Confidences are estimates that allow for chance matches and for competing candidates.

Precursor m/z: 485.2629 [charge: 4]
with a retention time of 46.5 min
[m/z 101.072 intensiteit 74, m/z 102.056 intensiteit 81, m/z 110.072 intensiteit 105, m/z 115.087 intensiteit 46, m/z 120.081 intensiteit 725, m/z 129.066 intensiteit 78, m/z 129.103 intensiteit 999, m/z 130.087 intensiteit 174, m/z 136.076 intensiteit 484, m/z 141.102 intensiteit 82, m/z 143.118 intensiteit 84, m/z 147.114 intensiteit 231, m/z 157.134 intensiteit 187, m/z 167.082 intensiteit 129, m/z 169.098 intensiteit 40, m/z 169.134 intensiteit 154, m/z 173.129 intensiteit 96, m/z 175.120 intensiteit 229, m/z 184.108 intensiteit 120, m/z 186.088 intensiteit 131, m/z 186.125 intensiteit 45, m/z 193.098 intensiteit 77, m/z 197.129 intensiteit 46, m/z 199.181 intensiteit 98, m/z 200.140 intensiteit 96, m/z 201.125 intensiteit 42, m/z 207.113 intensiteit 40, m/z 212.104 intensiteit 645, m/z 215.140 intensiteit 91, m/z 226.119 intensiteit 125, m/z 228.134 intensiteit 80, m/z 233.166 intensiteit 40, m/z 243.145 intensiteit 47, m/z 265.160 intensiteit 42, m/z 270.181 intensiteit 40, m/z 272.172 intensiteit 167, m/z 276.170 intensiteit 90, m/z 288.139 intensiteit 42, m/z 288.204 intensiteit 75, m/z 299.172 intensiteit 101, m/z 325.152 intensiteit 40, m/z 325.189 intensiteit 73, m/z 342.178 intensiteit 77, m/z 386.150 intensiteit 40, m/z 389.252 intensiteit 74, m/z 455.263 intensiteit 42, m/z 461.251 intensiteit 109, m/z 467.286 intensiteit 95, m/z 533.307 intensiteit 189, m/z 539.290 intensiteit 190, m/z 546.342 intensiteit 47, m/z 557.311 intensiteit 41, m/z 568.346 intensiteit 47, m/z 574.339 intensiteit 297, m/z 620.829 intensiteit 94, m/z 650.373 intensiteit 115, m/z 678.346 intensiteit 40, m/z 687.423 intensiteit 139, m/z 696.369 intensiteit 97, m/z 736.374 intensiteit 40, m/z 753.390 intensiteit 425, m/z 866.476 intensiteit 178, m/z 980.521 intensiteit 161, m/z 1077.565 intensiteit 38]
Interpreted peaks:
m/z 147.11: y1
m/z 389.25: y3
m/z 533.31: y5
m/z 696.37: y6
m/z 753.39: y7
m/z 866.48: y8
m/z 980.52: y9
m/z 1077.57: y10
m/z 539.29: y10^2+
m/z 129.10: y1-H2O
m/z 130.09: y1-NH3
m/z 299.17: int(GQI)
m/z 325.19: int(PNI)
m/z 101.07: imm. Q
m/z 120.08: imm. F
m/z 136.08: imm. Y
Best candidate: [+43.0058]-FKGQILMPNIGYGSNKK
Estimated probability: 0.99
Error: +1.6 ppm | Bond coverage: 8 of 16 | From protein: Large ribosomal subunit protein eL32 (RPL32, P62910) | Position in protein: 49-65 | Order not shown by the fragments: F1-M7, G13-S14, N15-K16

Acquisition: The origin of the sample is Homo sapiens. The sample: strain: HUVEC (primary human umbilical vein endothelial cells); material: endothelial cells; treatment: interleukin 1-beta; extract: nuclear protein fraction; method: label-free DDA, Q Exactive. The protease used was trypsin. Ions fragmented via HCD.